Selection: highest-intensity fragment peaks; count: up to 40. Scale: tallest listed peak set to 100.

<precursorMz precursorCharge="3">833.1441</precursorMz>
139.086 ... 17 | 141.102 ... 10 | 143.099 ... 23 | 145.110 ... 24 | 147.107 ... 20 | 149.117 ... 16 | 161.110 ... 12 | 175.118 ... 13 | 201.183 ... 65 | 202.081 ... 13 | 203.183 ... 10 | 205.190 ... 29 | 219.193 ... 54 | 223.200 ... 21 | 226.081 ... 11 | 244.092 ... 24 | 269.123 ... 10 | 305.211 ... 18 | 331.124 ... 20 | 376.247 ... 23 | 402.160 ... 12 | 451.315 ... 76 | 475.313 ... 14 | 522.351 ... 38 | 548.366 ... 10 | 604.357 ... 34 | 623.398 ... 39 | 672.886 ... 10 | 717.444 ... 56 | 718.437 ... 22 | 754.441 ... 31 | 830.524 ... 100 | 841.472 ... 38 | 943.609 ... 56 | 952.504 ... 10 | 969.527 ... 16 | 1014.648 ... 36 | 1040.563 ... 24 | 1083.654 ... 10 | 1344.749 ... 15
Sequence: [iTRAQ8plex]-AVELLLASNEIAQSMTAK[iTRAQ8plex], probability 99%
Mods: an iTRAQ 8-plex tag on the N-terminus and an iTRAQ 8-plex tag on K18; Theoretical neutral mass: 2496.4083 Da; Intensity explained: 66%; Bond coverage: 15 of 17; Protein match: 2-amino-3-ketobutyrate coenzyme A ligase, mitochondrial (A0A3Q1EFI8); Residues: 317-334
Identified fragments: {"830.52": "b5", "451.32": "y1", "943.61": "b6", "717.44": "b4", "623.40": "y3", "522.35": "y2", "841.47": "y5", "1014.65": "b7", "604.36": "b3", "754.44": "y4", "244.09": "int. NE", "1040.56": "y7", "376.25": "b1", "331.12": "int. SNE", "305.21": "intact tag", "969.53": "y6", "1344.75": "b10", "475.31": "b2", "202.08": "int. SN", "402.16": "int. ASNE", "226.08": "int. NE-18", "952.50": "y6-17", "1083.65": "b8-18"}

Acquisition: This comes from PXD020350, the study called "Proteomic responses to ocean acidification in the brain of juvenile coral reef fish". The sample originates from Acanthochromis polyacanthus. Cleaved with trypsin. Which instrument? Q Exactive HF.